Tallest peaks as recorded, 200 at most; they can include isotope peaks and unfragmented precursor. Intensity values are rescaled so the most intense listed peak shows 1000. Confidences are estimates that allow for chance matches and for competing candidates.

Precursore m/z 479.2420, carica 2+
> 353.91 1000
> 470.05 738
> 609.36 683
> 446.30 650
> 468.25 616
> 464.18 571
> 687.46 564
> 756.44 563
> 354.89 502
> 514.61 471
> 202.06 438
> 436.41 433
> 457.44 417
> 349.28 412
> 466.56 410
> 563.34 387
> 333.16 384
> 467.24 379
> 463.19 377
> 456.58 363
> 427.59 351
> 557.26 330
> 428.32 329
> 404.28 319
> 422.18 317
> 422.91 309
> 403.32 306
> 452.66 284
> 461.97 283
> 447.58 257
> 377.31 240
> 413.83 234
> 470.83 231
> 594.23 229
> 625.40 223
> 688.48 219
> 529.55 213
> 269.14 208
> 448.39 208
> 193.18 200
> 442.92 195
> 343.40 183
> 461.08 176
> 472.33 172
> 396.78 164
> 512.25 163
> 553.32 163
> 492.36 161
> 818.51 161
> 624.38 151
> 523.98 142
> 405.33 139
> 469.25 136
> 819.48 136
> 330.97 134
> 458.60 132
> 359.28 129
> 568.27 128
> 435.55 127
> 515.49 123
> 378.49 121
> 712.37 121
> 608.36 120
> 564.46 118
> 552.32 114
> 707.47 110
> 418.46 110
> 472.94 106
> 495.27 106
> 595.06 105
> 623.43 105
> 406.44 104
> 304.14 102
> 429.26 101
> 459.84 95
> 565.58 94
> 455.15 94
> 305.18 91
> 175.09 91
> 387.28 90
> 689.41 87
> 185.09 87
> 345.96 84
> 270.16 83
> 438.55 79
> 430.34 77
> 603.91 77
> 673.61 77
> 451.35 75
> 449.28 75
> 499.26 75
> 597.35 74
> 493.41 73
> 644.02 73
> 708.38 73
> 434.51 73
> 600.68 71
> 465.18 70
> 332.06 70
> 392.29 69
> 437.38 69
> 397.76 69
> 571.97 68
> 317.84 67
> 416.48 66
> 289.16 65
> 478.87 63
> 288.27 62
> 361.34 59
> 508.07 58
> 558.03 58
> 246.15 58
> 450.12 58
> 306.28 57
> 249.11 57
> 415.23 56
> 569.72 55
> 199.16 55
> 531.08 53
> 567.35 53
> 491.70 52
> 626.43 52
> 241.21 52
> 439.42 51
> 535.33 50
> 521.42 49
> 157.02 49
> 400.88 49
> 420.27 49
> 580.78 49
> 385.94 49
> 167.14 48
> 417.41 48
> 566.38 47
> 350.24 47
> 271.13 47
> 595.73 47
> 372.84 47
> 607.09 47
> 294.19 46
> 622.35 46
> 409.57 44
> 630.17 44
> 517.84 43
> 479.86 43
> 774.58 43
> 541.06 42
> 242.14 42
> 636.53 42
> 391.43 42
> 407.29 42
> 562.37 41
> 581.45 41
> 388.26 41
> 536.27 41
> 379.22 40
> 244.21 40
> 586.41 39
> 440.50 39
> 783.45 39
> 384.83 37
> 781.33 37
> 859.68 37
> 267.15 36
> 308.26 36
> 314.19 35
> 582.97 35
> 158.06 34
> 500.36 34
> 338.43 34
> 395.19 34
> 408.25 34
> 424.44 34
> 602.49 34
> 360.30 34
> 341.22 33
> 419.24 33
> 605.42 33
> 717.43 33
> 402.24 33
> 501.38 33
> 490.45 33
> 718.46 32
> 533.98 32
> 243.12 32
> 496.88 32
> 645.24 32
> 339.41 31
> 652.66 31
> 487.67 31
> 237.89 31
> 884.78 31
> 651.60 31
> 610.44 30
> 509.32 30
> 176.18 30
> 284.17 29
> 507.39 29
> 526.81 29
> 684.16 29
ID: SNFYLSAR, 99%
Modifications: none | Theoretical neutral mass: 956.4716 Da | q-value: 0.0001 | Species: Trypanosoma brucei
Interpreted peaks:
175.09  y1 +R
246.15  y2 +A
333.16  y3 +S
446.30  y4 +L
609.36  y5 +Y
756.44  y6 +F
202.06  b2 +SN
349.28  b3 +F
512.25  b4 +Y
625.40  b5 +L
712.37  b6 +S
783.45  b7 +A
185.09  b2-NH3
470.05  prec-H2O++
350.24  b3 13C
610.44  y5 13C
626.43  b5 13C

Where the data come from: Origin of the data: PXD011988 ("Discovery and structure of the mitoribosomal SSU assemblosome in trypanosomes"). Species of origin: Trypanosoma brucei brucei TREU927. The proteins underwent trypsin digestion. Note that the instrument was LTQ Orbitrap Elite. Low-resolution MS/MS; allow 0.5 m/z on fragment masses.